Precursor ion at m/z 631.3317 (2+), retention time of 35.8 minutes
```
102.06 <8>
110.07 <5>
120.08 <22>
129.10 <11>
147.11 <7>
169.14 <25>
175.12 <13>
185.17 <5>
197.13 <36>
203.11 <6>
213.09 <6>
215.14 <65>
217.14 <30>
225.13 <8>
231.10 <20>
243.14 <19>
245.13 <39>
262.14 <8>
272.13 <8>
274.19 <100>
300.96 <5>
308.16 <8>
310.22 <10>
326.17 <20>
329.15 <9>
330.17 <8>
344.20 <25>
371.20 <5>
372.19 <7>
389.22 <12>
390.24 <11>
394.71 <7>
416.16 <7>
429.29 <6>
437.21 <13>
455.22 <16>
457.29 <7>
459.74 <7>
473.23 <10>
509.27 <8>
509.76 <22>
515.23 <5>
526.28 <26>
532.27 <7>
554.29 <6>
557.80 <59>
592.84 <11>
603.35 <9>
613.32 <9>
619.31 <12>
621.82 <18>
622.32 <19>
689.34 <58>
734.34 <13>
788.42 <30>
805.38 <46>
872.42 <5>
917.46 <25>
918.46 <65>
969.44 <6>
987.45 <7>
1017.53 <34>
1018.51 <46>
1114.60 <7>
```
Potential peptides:
* FPVIADNDKDK (0.99)
Chemical formula: C56H88N14O19
Error: +11.0 ppm
Explained intensity: 38%
Observed mass: 1260.649 Da
Order not shown by the fragments: N7-D8
Marked peaks:
```
102.06 <8> "none"
110.07 <5> "none"
120.08 <22> "Imm-F"
129.10 <11> "y1-H2O"
147.11 <7> "y1"
169.14 <25> "none"
175.12 <13> "none"
185.17 <5> "none"
197.13 <36> "none"
203.11 <6> "none"
213.09 <6> "none"
215.14 <65> "none"
217.14 <30> "a2"
225.13 <8> "none"
231.10 <20> "none"
243.14 <19> "none"
245.13 <39> "b2"
262.14 <8> "y2"
272.13 <8> "none"
274.19 <100> "none"
300.96 <5> "none"
308.16 <8> "none"
310.22 <10> "int PVI"
326.17 <20> "none"
329.15 <9> "none"
330.17 <8> "none"
344.20 <25> "b3"
371.20 <5> "none"
372.19 <7> "none"
389.22 <12> "none"
390.24 <11> "y3"
394.71 <7> "none"
416.16 <7> "none"
429.29 <6> "a4"
437.21 <13> "none"
455.22 <16> "none"
457.29 <7> "b4"
459.74 <7> "y8^2+"
473.23 <10> "none"
509.27 <8> "y9^2+"
509.76 <22> "none"
515.23 <5> "none"
526.28 <26> "none"
532.27 <7> "none"
554.29 <6> "none"
557.80 <59> "y10^2+"
592.84 <11> "none"
603.35 <9> "none"
613.32 <9> "none"
619.31 <12> "y5"
621.82 <18> "none"
622.32 <19> "parent-H2O^2+"
689.34 <58> "none"
734.34 <13> "y6"
788.42 <30> "none"
805.38 <46> "y7"
872.42 <5> "b8"
917.46 <25> "none"
918.46 <65> "y8"
969.44 <6> "none"
987.45 <7> "none"
1017.53 <34> "y9"
1018.51 <46> "none"
1114.60 <7> "y10"
```
Probably mixed in: ELTEVYHDVR, 2+, precursor 630.82. Ions: y1 175.12, b2 243.14, y2 274.19, y3 389.22, b4 473.23, y4 526.28, y5 689.34, y6 788.42, y7 917.46, b8 987.45, y8 1018.51

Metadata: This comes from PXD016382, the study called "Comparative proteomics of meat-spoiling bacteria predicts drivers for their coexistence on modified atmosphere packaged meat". Experimental condition: material: bacterial cells; medium: meat simulation medium; time: exponential growth phase. Digestion of the proteins employed trypsin. Mass spectrometer: Q Exactive HF-X. Fragmentation method: HCD.